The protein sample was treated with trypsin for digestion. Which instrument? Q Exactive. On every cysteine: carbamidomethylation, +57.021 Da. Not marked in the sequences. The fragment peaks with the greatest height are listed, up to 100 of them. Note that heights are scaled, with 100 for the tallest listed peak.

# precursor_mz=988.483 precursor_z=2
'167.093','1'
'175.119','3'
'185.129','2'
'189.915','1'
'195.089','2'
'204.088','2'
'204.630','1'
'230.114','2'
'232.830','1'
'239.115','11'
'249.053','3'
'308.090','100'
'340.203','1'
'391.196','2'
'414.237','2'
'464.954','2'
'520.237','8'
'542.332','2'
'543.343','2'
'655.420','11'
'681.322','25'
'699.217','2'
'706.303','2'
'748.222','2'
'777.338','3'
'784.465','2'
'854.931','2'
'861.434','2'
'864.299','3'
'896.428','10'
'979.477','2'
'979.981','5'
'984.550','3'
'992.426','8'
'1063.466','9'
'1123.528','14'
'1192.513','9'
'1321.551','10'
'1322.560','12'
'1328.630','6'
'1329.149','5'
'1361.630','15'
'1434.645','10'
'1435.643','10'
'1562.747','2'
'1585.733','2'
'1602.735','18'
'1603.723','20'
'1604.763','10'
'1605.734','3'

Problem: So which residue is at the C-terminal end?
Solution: R, arginine.

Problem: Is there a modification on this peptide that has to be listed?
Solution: No, nothing to report.

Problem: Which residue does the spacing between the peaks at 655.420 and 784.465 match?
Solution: Here the gap is 129.045, a match for glutamate (E) with its residue mass of 129.043.

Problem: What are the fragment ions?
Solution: {"175.119": "y1 +R", "391.196": "y3 +SE", "520.237": "y4 +E", "706.303": "y6 +AD", "777.338": "y7 +A", "992.426": "y9 +SQ", "1063.466": "y10 +A", "1192.513": "y11 +E", "1321.551": "y12 +E", "1434.645": "y13 +L", "1562.747": "y14 +K", "896.428": "y16(2+) +TQ", "185.129": "b2 +IA", "414.237": "b4 +TQ", "542.332": "b5 +K", "655.420": "b6 +L", "784.465": "b7 +E", "984.550": "b9 +EA", "979.477": "precursor-H2O(2+)", "979.981": "precursor-NH3(2+)", "1322.560": "y12+i", "1435.643": "y13+i"}

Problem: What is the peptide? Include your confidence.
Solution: IATQKLEEASQAADESER 0.99

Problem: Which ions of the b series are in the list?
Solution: b2, b4, b5, b6, b7 and b9.

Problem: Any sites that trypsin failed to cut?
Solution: Missed cleavages: 1; C-terminal to K5.

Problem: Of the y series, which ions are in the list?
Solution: y1, y3, y4, y6, y7, y9, y10, y11, y12, y13, y14 and y16.